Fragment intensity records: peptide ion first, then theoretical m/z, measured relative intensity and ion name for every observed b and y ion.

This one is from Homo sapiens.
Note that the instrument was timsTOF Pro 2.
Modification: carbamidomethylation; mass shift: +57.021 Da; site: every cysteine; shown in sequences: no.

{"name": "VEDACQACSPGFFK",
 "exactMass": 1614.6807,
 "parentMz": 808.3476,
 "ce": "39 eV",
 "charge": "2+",
 "mz": [229.12, 294.18, 344.15, 415.18, 441.25, 498.27, 575.21, 595.32, 682.36, 703.27, 774.31, 842.39, 913.42, 934.34, 1021.37, 1041.48, 1201.51, 1272.55, 1387.58],
 "intensity": [312, 208, 368, 332, 194, 323, 402, 944, 449, 385, 360, 287, 1000, 242, 157, 351, 146, 141, 256],
 "label": ["b2", "y2", "b3", "b4", "y3", "y4", "b5", "y5", "y6", "b6", "b7", "y7", "y8", "b8", "b9", "y9", "y10", "y11", "y12"]}

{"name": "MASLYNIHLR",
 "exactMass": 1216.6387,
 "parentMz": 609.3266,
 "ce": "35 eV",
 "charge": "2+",
 "mz": [290.12, 425.26, 538.35, 652.39, 680.31, 815.45, 928.54, 1015.57, 1086.61],
 "intensity": [567, 487, 979, 676, 584, 1000, 400, 632, 584],
 "label": ["b3", "y3", "y4", "y5", "b6", "y6", "y7", "y8", "y9"]}

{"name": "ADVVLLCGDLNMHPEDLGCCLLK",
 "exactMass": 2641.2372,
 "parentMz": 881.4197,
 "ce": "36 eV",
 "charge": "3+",
 "mz": [385.21, 498.29, 611.38, 863.45, 1016.44, 1072.98, 1129.53, 1472.67],
 "intensity": [970, 149, 761, 433, 933, 903, 1000, 702],
 "label": ["b4", "b5", "b6", "y7", "y17^2+", "y18^2+", "y19^2+", "y12"]}

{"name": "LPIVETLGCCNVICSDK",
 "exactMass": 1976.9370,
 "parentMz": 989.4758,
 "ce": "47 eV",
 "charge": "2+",
 "mz": [211.14, 324.23, 423.30, 509.20, 552.34, 622.29, 653.39, 721.35, 766.47, 823.49, 835.40, 983.52, 995.43, 1143.55, 1155.46, 1212.48, 1356.67, 1555.65],
 "intensity": [622, 659, 750, 860, 683, 530, 604, 598, 329, 823, 1000, 530, 530, 408, 238, 323, 226, 457],
 "label": ["b2", "b3", "b4", "y4", "b5", "y5", "b6", "y6", "b7", "b8", "y7", "b9", "y8", "b10", "y9", "y10", "b12", "y13"]}

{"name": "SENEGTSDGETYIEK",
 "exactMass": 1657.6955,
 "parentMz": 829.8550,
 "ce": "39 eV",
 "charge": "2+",
 "mz": [217.08, 276.16, 331.12, 389.24, 460.17, 517.19, 552.30, 618.24, 653.35, 820.30, 839.41, 877.32, 954.44, 1006.36, 1041.47, 1142.52, 1199.54, 1328.59, 1383.55],
 "intensity": [1000, 584, 397, 393, 425, 664, 388, 425, 696, 374, 439, 393, 809, 252, 925, 126, 336, 378, 308],
 "label": ["b2", "y2", "b3", "y3", "b4", "b5", "y4", "b6", "y5", "b8", "y7", "b9", "y8", "b10", "y9", "y10", "y11", "y12", "b13"]}